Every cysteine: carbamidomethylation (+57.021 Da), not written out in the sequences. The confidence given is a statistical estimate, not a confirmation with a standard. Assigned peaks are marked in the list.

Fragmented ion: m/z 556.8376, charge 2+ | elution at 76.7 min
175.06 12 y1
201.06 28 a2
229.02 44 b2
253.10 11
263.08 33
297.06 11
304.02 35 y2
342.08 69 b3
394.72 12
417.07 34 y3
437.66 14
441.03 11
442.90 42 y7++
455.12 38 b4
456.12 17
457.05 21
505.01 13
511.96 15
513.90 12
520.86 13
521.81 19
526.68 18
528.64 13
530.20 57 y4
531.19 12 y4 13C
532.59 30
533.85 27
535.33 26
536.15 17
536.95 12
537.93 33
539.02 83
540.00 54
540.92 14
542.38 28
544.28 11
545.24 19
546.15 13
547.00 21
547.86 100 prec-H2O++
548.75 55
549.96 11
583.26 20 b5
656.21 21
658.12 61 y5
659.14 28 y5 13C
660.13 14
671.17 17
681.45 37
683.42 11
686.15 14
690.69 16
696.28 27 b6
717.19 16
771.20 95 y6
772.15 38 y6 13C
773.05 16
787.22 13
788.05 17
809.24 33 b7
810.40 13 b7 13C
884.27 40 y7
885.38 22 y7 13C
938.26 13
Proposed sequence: DLILQLIER, low, 50%; else DILLQILER, low, 50%

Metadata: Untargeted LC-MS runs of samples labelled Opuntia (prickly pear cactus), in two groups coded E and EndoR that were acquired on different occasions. Proteolysis was carried out with trypsin. Which fragmentation method? CID. Fragment masses are of low resolution, good to about 0.5 m/z.